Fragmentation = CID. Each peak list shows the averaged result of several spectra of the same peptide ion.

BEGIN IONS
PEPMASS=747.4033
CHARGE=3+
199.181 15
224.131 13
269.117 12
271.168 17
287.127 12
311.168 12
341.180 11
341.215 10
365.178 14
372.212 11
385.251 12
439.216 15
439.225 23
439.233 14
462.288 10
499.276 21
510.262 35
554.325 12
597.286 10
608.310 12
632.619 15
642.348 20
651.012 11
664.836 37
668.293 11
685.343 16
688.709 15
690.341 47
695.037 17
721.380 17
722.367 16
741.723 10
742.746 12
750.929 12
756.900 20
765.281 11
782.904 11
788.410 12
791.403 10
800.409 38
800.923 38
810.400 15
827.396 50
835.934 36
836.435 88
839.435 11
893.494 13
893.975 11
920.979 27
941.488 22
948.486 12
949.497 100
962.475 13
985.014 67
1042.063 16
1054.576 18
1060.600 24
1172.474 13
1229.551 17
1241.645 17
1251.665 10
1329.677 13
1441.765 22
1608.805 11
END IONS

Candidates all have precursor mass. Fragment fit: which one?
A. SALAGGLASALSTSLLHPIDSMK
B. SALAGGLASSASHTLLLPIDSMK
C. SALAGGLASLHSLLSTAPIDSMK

A. Counting the matched b and y ions gives 13 for A, 8 for B and 8 for C.

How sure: very strong, 99%
Peak annotations: y19 2+ at 949.50, y20 2+ at 985.01, y7 at 827.40, y6 at 690.34, y15 2+ at 800.41, y15 2+ iso1 at 800.92, y12 2+ at 664.84, y16 2+ at 835.93, y18 2+ at 920.98, y13 at 1441.77, y14 2+ at 756.90, y13 2+ at 721.38, y11 at 1241.65, b6-H2O at 439.23, y3 at 365.18, parent-NH3 3+ at 741.72, y15-H2O 2+ at 791.40